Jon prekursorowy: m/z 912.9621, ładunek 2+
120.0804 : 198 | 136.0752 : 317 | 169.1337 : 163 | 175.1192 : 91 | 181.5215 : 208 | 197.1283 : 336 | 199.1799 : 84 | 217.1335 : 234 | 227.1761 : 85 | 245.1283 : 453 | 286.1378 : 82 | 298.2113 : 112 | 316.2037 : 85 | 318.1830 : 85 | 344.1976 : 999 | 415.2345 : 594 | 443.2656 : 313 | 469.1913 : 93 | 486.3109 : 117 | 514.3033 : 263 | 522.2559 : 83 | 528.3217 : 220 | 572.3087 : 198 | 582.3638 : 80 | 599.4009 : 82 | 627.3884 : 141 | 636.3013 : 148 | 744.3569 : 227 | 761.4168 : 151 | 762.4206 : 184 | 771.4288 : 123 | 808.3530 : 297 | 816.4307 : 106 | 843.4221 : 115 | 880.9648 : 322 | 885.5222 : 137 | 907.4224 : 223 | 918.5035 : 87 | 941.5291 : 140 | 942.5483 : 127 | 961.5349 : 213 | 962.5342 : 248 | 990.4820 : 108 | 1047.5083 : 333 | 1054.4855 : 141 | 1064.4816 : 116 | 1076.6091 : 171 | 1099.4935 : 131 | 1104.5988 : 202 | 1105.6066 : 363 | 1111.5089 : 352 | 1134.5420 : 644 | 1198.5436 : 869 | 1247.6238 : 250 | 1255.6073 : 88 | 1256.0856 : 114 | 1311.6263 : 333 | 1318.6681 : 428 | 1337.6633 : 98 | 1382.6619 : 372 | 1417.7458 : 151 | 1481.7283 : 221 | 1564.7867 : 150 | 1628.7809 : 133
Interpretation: VPFVAISGFVGDNM(+15.99)VEK, probability 0.99
Modifications: oxidation on M14 | Bond coverage: 11 of 16 | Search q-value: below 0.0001 | Protein match: Elongation factor 1-alpha (TGME49_286420, A0A125YKL3) | Order not fixed by the main ion series: V1-P2, G11-D12, M14-K17
Ion assignments: y4 (522.2559), y5 (636.3013), y7 (808.3530), y8 (907.4224), y9 (1054.4855), y10 (1111.5089), y11 (1198.5436), y12 (1311.6263), y13 (1382.6619), y14 (1481.7283), y15 (1628.7809), b2 (197.1283), b3 (344.1976), b4 (443.2656), b5 (514.3033), b6 (627.3884), b9 (918.5035), y7-CH4SO (744.3569), y8-CH4SO (843.4221), y10-CH4SO (1047.5083), y11-CH4SO (1134.5420), y12-CH4SO (1247.6238), y13-CH4SO (1318.6681), a2 (169.1337), a3 (316.2037), a5 (486.3109), p-CH4SO^2 (880.9648), internal-PF-CO (217.1335), internal-PF (245.1283), internal-FVA (318.1830), internal-PFVA (415.2345), internal-PFVAI (528.3217), Imm-F (120.0804)

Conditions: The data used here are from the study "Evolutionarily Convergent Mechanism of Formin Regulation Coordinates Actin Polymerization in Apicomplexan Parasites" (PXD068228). Source species: Toxoplasma gondii ME49. Conditions of this sample: strain: ME49; extract: in-gel tryptic digest. Digest: trypsin. Mass spectrometer used: Orbitrap Eclipse.